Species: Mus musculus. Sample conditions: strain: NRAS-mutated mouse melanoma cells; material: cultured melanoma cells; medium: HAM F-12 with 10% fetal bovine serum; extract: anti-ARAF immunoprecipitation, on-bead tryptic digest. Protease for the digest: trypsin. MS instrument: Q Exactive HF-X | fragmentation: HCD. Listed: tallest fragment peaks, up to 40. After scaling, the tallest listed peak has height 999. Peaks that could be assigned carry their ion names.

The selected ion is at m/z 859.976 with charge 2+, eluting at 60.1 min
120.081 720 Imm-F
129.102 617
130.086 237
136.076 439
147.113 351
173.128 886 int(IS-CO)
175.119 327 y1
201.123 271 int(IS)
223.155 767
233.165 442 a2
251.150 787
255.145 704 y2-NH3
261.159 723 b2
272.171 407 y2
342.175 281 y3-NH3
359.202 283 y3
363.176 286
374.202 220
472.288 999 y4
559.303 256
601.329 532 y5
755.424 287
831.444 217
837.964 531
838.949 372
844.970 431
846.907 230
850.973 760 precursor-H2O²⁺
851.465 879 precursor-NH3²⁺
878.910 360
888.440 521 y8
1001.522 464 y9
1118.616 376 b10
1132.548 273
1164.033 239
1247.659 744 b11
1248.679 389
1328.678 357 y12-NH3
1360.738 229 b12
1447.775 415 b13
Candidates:
- LFISTRLGTEEISPR | 0.99
Calculated mass: 1717.9363 Da | Bond coverage: 8 of 14 | Protein match: Unconventional myosin-Ic (Myo1c, Q9WTI7) | Protein positions: 895-909 | Protein's organism: Mus musculus